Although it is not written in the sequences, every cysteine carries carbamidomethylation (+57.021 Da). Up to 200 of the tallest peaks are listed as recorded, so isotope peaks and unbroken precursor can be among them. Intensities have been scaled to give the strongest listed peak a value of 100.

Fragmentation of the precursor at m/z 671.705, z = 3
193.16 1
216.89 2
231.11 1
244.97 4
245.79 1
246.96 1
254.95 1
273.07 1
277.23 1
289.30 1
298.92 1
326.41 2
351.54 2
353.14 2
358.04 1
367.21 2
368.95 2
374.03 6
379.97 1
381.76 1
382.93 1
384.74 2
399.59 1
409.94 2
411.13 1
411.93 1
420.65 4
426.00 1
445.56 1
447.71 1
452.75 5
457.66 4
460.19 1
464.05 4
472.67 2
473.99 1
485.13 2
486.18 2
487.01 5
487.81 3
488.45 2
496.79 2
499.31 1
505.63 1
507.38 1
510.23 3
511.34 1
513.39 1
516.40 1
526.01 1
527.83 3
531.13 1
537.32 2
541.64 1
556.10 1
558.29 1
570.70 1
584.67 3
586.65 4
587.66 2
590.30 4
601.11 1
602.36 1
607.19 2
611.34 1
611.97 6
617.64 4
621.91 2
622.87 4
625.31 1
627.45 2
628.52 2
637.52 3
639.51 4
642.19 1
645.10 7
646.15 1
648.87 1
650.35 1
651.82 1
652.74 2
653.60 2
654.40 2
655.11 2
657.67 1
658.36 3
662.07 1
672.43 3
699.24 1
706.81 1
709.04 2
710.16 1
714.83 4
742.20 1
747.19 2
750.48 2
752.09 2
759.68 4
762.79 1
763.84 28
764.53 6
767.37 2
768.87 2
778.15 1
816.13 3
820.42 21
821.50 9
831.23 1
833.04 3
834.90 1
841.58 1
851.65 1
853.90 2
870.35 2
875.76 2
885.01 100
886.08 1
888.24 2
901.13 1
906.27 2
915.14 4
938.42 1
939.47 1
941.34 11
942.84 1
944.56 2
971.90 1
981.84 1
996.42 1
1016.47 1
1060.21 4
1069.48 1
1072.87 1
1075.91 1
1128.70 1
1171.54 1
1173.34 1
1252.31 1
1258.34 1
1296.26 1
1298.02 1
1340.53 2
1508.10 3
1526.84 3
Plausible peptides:
1. MIEIWPAIDLIDNKSVR 99%
Monoisotopic mass: 2012.0765 Da
Matched intensity: 45%
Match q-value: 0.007
From protein: 1-(5-phosphoribosyl)-5-[(5-phosphoribosylamino)methylideneamino] imidazole-4-carboxamide isomerase (hisA, A0A2T5IDA0)
Position in protein: 1-17
Species: Trichococcus patagoniensis
Observed mass: 2012.093 Da
Residues the ladder does not order: P6-A7, I8-D9, L10-R17
Fragment assignments: 885.01: y15^2, 763.84: y13^2, 820.42: y14^2, 941.34: y16^2, 374.03: b3, 487.01: b4, 244.97: b2, 586.65: y10^2, 1526.84: y13, 655.11: b5-18, 944.56: y8, 1340.53: y12, 472.67: y8^2

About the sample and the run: The sample is from Trichococcus patagoniensis. Recorded for this sample: strain: DSM 18806T; material: cells; treatment: growth at 0 °C; extract: French press lysate, in-gel tryptic digest; fraction: gel slice d. Protein digestion was performed with trypsin. The measurements used LTQ Orbitrap as the mass spectrometer and CID for fragmentation. Fragment m/z values are accurate only to about 0.5.